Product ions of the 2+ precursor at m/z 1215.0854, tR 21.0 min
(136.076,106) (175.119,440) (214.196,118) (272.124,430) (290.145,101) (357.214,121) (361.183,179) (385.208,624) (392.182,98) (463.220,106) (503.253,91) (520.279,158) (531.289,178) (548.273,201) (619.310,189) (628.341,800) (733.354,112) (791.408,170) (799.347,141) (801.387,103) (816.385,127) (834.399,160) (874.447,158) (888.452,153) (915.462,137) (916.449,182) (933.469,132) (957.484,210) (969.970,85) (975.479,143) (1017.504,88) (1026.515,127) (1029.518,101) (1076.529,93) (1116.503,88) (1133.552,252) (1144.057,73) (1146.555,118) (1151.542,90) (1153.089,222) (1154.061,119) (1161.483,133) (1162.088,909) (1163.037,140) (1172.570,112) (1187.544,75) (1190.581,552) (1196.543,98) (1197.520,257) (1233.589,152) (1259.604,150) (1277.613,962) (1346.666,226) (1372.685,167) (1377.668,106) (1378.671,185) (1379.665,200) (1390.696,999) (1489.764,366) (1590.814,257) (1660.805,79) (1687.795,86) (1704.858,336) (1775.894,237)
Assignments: 175.119: y1 +R; 290.145: y2 +D; 361.183: y3 +A; 272.124: b2 +K(+27.99)D; 385.208: b3 +L; 548.273: b4 +Y; 619.310: b5 +A; 733.354: b6 +N; 834.399: b7 +T; 933.469: b8 +V; 816.385: b7-H2O; 915.462: b8-H2O; 916.449: b8-NH3; 1029.518: b9-NH3; 357.214: a3; 520.279: a4; 392.182: int(DLY); 463.220: int(DLYA); 136.076: Imm-Y
Best candidate: K(+27.99)DLYANTVLSGGTTMYPDIADR
Confidence: 40%
Neutral mass: 2428.156 Da

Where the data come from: Origin (species): Mus musculus. Immunoprecipitation-mass spectrometry with an anti-ASC antibody was used to find proteins that interact with ASC during NLRP3 inflammasome stimulation. Wild-type and Asc knockout mouse bone marrow-derived macrophages were stimulated with LPS and ATP. The knockout IP serves as the background control. Recorded for this sample: material: bone marrow-derived macrophages; genotype: wild type; treatment: LPS plus ATP; dose: LPS 500 ng/mL, ATP 5 mM; extract: anti-ASC immunoprecipitation. For digestion, trypsin was used. Fragmentation was carried out by HCD, with Q Exactive HF as the instrument.